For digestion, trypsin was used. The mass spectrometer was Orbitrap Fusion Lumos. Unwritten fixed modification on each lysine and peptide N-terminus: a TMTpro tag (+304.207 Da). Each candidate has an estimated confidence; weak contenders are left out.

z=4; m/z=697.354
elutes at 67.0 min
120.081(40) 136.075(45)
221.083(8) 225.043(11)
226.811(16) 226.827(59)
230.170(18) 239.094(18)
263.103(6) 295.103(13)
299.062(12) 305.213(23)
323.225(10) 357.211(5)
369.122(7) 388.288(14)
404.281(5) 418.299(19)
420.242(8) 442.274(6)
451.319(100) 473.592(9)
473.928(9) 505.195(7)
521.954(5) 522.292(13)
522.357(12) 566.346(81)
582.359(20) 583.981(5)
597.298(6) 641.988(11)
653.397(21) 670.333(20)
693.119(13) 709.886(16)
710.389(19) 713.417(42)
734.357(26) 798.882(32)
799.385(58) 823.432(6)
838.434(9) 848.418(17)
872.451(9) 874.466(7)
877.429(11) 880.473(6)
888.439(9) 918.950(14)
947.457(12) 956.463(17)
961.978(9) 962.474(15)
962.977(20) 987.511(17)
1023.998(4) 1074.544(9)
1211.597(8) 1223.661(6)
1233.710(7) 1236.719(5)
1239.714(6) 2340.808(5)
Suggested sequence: DGYTFVSHQQEVGTGYFDK
Match probability: 0.99
Other contenders: -
Modified residues: only the fixed ones
Molecular formula: C114[13C]14H186N26[15N]4O39
Monoisotopic mass: 2785.3845 Da
Fragment ions:
  451.319 y1
  566.346 y2
  799.385 b11 2+ isotope
  136.075 imm(Y)
  713.417 y3
  120.081 imm(F)
  798.882 b11 2+
  734.357 b10 2+
  305.213 whole tag
  670.333 b9 2+
  848.418 b12 2+
  987.511 b6
  918.950 b14-NH3 2+
  947.457 b15-NH3 2+
  1074.544 b7
  888.439 b5
  1211.597 b8
  420.242 b1
  597.298 b8-H2O 2+
  263.103 internal FD
  357.211 y3 2+